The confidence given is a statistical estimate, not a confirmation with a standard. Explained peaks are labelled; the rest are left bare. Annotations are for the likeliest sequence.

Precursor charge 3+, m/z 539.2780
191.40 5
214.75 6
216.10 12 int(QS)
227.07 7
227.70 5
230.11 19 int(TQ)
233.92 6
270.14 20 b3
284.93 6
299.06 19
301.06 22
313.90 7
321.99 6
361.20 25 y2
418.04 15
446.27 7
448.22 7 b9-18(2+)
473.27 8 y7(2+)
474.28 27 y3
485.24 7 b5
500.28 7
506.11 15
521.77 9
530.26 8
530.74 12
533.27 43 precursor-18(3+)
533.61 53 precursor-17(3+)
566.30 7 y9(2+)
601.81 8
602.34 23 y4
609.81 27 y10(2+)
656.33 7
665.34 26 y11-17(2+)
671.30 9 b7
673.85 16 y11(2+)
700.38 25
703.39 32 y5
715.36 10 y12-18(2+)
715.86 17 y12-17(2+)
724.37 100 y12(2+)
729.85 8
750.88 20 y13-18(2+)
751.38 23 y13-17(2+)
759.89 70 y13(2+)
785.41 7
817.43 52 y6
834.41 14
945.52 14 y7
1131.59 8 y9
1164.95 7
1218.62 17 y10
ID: PATQSGEKNTQLWR
Conf.: high, 99%
Protein: NADH dehydrogenase [ubiquinone] iron-sulfur protein 4, mitochondrial (CTHT_0039340, G0S3Y7); Protein's organism: Chaetomium thermophilum; Measured neutral mass: 1614.812 Da

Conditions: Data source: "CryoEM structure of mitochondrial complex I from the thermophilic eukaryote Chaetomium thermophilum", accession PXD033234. organism=Thermochaetoides thermophila. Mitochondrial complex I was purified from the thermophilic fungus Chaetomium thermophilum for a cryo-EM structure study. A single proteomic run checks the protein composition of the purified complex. Purified complex I reduced with TCEP, alkylated with IAA, digested on S-Trap, C18 desalted; nanoLC on 50 cm C18 column, 45 min gradient, Orbitrap Fusion Lumos data-dependent HCD. Experimental condition: material: purified mitochondrial complex I. Digestion: trypsin. Recorded with HCD fragmentation (instrument: Orbitrap Fusion Lumos).